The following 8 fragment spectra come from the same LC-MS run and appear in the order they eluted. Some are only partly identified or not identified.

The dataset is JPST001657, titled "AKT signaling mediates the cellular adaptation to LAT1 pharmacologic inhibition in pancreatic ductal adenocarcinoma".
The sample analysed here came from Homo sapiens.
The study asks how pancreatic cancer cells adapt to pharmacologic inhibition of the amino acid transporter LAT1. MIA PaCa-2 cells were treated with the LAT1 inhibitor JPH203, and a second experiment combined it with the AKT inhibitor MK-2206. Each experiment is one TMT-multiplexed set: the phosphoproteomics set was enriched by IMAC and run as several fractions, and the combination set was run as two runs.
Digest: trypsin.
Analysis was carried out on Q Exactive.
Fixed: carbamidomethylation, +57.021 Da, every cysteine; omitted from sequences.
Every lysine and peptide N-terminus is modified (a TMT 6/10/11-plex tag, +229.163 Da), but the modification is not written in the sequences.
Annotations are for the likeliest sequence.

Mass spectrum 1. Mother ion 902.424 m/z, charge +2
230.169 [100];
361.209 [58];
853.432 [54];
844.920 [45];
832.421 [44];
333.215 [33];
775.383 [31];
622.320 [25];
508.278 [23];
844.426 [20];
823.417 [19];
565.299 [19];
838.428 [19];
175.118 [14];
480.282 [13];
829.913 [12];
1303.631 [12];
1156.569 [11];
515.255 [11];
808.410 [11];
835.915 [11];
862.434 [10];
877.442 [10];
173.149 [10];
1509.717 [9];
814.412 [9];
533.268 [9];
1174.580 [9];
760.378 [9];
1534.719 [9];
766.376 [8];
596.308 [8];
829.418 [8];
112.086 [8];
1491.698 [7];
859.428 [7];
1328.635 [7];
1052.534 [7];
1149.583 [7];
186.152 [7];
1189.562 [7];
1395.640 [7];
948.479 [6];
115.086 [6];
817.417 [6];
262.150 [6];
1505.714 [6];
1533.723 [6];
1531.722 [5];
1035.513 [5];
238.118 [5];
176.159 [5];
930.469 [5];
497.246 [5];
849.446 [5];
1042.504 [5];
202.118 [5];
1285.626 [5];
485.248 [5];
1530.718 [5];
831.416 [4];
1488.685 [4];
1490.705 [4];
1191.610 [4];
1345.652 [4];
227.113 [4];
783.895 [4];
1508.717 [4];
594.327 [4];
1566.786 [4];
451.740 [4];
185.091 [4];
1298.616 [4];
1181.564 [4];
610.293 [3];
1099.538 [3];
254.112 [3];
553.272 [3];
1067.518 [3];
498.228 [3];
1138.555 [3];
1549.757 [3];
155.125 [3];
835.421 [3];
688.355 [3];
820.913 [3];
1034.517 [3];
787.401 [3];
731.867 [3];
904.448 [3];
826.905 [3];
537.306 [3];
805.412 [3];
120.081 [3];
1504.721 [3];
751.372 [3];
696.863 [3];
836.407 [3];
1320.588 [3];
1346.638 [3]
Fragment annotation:
230.169	whole tag
361.209	b1
853.432	precursor-H3PO4++
333.215	a1
622.320	b4
508.278	b2
565.299	b3
175.118	y1
480.282	a2
515.255	y5-H3PO4
877.442	b7
1174.580	b10-NH3
766.376	b14-H3PO4++
596.308	b10++
829.418	y8-H3PO4
112.086	imm(R-NH3)
859.428	b7-H2O
948.479	b8
262.150	y2
1035.513	b9
930.469	b8-H2O
849.446	a7
1191.610	b10
1345.652	y14-H3PO4
594.327	a4
688.355	b12++
537.306	a3
120.081	imm(F)
Sequence: MFGGPGTASRPSS(+79.97)SR (confidence 55%); or MFGGPGTASRPSSS(+79.97)R (confidence 35%); or MFGGPGTASRPS(+79.97)SSR (confidence 10%)

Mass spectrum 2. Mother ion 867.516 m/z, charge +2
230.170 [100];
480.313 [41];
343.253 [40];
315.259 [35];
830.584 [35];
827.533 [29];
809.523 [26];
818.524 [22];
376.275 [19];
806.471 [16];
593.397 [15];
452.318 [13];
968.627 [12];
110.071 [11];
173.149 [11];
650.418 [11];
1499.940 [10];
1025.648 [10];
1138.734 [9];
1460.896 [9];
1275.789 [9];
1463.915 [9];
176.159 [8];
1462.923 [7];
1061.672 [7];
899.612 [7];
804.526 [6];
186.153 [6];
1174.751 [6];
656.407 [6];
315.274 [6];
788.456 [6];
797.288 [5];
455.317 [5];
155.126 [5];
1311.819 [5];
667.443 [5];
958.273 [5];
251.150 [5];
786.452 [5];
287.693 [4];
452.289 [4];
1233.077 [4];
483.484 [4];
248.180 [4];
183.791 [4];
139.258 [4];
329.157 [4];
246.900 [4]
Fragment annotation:
230.170	whole tag
480.313	b2
343.253	b1
315.259	a1
830.584	y3
818.524	precursor-H3PO4++
376.275	y1
806.471	b6-H3PO4
593.397	b3
452.318	a2
110.071	imm(H)
650.418	b4
899.612	y4-H3PO4
455.317	int PK
251.150	int HL
Sequence: IHLGSS(+79.97)PKK (confidence 95%)
Bond coverage: 6 of 8

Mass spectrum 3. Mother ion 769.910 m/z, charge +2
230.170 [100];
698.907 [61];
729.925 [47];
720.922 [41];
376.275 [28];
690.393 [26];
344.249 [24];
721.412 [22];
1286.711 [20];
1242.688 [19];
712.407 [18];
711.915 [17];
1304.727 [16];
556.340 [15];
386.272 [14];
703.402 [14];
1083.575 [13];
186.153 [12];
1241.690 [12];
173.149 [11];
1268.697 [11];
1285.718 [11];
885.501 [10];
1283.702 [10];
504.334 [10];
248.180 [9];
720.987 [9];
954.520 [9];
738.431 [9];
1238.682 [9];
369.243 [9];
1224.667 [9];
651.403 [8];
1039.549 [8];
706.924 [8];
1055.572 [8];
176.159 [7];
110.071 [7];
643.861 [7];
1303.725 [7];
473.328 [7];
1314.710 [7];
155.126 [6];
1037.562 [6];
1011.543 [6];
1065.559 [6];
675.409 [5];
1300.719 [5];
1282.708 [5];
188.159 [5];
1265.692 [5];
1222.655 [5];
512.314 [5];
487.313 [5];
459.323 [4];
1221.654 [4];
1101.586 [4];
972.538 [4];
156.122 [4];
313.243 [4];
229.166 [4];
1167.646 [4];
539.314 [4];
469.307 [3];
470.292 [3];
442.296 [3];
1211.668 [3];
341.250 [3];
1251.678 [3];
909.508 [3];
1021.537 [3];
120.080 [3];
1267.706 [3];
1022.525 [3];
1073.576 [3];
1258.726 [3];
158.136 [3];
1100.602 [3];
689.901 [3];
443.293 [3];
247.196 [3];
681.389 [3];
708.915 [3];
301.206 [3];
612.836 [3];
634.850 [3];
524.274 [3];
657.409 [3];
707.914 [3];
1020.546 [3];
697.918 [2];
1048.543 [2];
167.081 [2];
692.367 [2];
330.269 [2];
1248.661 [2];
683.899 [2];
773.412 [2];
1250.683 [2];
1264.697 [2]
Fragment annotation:
230.170	whole tag
720.922	precursor-H3PO4++
376.275	y1
721.412	y4-NH3
556.340	b3-H3PO4
386.272	b1
703.402	b4-H3PO4
885.501	y5
504.334	y2
954.520	y6-H3PO4
738.431	y4
651.403	y3
1055.572	y7-H3PO4
1065.559	b7-H3PO4
487.313	b2
459.323	a2
469.307	b2-H2O
470.292	b2-NH3
120.080	imm(F)
Sequence: RTS(+79.97)FSFQK (confidence 70%); or RT(+79.97)SFSFQK (confidence 25%)

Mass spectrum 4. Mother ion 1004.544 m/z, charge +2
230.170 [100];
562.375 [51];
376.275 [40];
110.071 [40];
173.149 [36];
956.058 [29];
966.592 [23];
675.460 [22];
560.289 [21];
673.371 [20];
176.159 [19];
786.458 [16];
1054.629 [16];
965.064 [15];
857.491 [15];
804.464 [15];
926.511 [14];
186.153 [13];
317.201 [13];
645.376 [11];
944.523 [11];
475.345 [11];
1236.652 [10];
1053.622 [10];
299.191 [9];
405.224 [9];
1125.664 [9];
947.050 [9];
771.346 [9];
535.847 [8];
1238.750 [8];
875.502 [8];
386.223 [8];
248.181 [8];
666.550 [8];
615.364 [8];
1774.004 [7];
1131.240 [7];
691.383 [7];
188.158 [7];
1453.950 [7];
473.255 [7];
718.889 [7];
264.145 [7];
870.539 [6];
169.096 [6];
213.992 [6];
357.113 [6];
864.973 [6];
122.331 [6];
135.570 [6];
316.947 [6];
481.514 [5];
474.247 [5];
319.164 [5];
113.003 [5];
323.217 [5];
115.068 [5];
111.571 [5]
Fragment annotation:
230.170	whole tag
562.375	y3
376.275	y1
110.071	imm(H)
966.592	y7
675.460	y4
560.289	b4-H2O
673.371	b5-H2O
786.458	b6-H2O
857.491	b7-H2O
804.464	b6
317.201	b1
944.523	b8-H3PO4
475.345	y2
405.224	int PGHI
875.502	b7
386.223	b2-H2O
691.383	b5
473.255	b3-H2O
Sequence: SSSSLLAS(+79.97)PGHISVK (confidence 35%); or SSSS(+79.97)LLASPGHISVK (confidence 20%); or SS(+79.97)SSLLASPGHISVK (confidence 20%); or SSS(+79.97)SLLASPGHISVK (confidence 20%)

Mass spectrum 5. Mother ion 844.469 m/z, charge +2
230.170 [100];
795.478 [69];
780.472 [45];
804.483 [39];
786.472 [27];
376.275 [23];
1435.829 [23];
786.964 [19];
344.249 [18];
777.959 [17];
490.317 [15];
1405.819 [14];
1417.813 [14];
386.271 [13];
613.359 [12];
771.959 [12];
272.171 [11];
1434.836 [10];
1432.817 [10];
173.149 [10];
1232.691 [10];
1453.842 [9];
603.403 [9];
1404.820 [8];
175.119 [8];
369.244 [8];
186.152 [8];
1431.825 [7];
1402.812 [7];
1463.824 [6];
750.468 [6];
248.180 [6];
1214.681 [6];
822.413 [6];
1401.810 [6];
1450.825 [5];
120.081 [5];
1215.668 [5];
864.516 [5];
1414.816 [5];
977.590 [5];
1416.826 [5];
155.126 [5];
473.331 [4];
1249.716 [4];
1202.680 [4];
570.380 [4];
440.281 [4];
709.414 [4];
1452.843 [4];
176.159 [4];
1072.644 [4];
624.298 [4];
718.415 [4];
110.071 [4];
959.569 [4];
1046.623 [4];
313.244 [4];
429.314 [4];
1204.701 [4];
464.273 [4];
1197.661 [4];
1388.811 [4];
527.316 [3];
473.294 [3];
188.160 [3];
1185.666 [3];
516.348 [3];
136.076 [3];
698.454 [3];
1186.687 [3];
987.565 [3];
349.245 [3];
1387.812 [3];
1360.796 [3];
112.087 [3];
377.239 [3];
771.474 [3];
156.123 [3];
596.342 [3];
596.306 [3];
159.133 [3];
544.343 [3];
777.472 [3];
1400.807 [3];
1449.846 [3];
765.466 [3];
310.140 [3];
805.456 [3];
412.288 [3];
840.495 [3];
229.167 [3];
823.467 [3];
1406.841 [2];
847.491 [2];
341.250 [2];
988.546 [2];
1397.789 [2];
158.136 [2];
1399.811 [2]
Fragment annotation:
230.170	whole tag
795.478	precursor-H3PO4++
376.275	y1
490.317	y2
386.271	b1
613.359	b4-H3PO4
603.403	y3
750.468	y4
1214.681	b9-H3PO4
120.081	imm(F)
864.516	y5
977.590	y6
440.281	b2-NH3
1046.623	y7-H3PO4
429.314	a2
1204.701	y9-H3PO4
527.316	b3-NH3
473.294	y2-NH3
516.348	a3
987.565	b7-H3PO4
112.087	imm(R-NH3)
544.343	b3
840.495	b6-H3PO4
847.491	y5-NH3
Sequence: RASS(+79.97)LNFLNK (confidence 98%)
Bond coverage: 8 of 9

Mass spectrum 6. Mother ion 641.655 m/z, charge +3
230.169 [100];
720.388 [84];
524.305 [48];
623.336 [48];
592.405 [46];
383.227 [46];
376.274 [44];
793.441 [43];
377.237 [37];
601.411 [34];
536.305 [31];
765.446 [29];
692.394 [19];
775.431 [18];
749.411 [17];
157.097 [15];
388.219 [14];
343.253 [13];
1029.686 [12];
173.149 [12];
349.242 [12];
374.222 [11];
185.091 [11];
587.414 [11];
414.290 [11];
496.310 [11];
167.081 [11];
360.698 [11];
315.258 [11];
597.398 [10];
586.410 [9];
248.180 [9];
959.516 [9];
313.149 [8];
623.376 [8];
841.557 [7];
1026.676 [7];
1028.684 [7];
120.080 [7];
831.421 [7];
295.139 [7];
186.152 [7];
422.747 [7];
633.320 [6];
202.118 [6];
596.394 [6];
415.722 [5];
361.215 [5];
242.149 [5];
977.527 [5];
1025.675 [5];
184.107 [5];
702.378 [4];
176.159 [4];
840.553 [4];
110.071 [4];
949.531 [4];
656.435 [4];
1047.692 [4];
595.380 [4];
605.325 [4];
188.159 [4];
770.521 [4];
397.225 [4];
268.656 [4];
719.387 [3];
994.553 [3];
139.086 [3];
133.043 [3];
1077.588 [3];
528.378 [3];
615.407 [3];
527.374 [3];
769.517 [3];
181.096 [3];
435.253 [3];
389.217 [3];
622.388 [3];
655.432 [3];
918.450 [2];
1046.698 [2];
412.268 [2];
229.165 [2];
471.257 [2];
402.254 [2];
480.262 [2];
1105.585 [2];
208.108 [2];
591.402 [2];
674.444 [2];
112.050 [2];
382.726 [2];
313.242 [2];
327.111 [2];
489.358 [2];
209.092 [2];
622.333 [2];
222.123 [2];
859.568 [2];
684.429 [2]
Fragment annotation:
230.169	whole tag
720.388	y4
524.305	b2
623.336	y3
376.274	y1
793.441	b5-H3PO4
377.237	b1
536.305	y2
692.394	b4-H3PO4
349.242	a1
496.310	a2
360.698	y4++
313.149	int PSQ
623.376	b3
120.080	imm(F)
831.421	y5-NH3
295.139	int PSQ-H2O
415.722	y5-H2O++
977.527	b7-H3PO4
702.378	y4-H2O
595.380	a3
605.325	y3-H2O
268.656	y2++
133.043	imm(C(cam))
918.450	y6-NH3
1105.585	b8-H3PO4
Sequence: FFVS(+79.97)TPSQPSCK (confidence 65%); or FFVST(+79.97)PSQPSCK (confidence 35%)

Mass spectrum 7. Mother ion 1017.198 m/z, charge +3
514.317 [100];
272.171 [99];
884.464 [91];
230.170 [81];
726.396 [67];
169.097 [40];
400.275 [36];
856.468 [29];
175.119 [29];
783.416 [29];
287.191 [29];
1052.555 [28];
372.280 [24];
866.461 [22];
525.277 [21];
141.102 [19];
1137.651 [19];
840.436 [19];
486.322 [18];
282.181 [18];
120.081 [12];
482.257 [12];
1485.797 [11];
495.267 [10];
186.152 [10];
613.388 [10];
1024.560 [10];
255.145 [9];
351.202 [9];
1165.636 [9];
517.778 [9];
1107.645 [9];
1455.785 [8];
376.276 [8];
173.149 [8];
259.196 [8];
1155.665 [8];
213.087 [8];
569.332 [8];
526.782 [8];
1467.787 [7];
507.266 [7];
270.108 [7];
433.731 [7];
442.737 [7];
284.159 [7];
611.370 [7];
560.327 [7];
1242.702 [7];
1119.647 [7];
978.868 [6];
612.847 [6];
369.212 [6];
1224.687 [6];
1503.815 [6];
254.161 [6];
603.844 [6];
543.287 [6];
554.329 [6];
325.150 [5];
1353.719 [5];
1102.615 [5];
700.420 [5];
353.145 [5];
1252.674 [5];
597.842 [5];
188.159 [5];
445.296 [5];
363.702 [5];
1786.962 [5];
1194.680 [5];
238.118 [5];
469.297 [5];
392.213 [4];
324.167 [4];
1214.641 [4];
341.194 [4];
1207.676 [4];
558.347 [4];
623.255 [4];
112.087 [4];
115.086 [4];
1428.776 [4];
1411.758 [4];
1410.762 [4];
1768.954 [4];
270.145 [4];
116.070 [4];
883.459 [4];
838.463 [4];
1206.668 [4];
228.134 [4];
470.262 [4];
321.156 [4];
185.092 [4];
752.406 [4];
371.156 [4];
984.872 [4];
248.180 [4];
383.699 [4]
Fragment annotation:
514.317	b3
272.171	y2
884.464	b7
230.170	whole tag
726.396	b5
169.097	int PA
400.275	b2
856.468	a7
175.119	y1
783.416	b6
287.191	b1
1052.555	b9
372.280	a2
866.461	b7-H2O
525.277	y5-H3PO4
141.102	int PA-CO
1137.651	y9-H3PO4
486.322	a3
282.181	int PAL
120.081	imm(F)
1485.797	y13-H3PO4
613.388	int PASK
1024.560	a9
255.145	y2-NH3
1165.636	b10
259.196	a1
213.087	int PD
569.332	y9-H3PO4++
270.108	int PDG
611.370	b4
612.847	y10-H3PO4++
369.212	int PALS
1224.687	y10-H3PO4
254.161	y2-H2O
1353.719	b12
1252.674	b11
445.296	int SK
1786.962	y16-H3PO4
341.194	y3-H3PO4
623.255	y5
112.087	imm(R-NH3)
1428.776	y12-H3PO4
270.145	int TPA
228.134	int LN
470.262	int PALST
185.092	int SP
371.156	int PDGT
Sequence: GLNPDGTPALSTLGGFSPASKPSS(+79.97)PR (confidence 98%)
Bond coverage: 14 of 25

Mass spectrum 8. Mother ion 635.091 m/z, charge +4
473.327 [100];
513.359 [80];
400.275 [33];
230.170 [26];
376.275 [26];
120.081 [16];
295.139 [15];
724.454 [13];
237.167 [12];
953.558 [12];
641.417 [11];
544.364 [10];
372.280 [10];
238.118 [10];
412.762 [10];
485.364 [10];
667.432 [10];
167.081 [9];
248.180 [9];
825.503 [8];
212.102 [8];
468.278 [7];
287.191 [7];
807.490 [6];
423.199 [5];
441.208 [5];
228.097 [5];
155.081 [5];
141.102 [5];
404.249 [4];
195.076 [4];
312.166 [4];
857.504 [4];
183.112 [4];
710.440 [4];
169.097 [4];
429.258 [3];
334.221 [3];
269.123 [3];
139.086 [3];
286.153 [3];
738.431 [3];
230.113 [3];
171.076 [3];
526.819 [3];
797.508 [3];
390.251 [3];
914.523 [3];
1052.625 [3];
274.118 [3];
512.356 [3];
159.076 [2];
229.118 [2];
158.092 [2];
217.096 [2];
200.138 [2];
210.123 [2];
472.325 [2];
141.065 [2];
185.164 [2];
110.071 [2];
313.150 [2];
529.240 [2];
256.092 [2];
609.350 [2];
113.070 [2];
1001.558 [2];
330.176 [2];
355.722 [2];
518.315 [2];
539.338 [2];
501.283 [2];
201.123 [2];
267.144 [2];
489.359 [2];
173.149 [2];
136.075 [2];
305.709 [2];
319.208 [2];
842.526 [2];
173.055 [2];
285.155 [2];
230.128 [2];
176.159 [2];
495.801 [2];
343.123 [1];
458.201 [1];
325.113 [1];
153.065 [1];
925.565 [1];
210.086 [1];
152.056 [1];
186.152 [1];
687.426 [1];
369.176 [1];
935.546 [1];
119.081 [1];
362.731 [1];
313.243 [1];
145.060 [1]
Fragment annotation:
473.327	y2
513.359	b3
400.275	b2
230.170	whole tag
376.275	y1
120.081	imm(F)
724.454	b6
237.167	y2++
953.558	b8
641.417	y4
544.364	y3
372.280	a2
485.364	a3
667.432	b5
825.503	b7
212.102	int PGG
287.191	b1
807.490	b7-H2O
441.208	int PGGTQ
155.081	int PG
141.102	int PA-CO
857.504	y6-H3PO4
710.440	y5-H3PO4
169.097	int PA
429.258	y6-H3PO4++
230.113	int TQ
797.508	a7
914.523	y7-H3PO4
1052.625	b9
159.076	int GT
229.118	int LD
141.065	int GT-H2O
313.150	int PGGT
1001.558	y8-H3PO4
355.722	y5-H3PO4++
501.283	y8-H3PO4++
201.123	int LD-CO
173.055	int DG
925.565	a8
935.546	b8-H2O
145.060	int SG
Sequence: GLLPGGTQVLDGTSGFS(+79.97)PAPK (confidence 99%)
Bond coverage: 12 of 20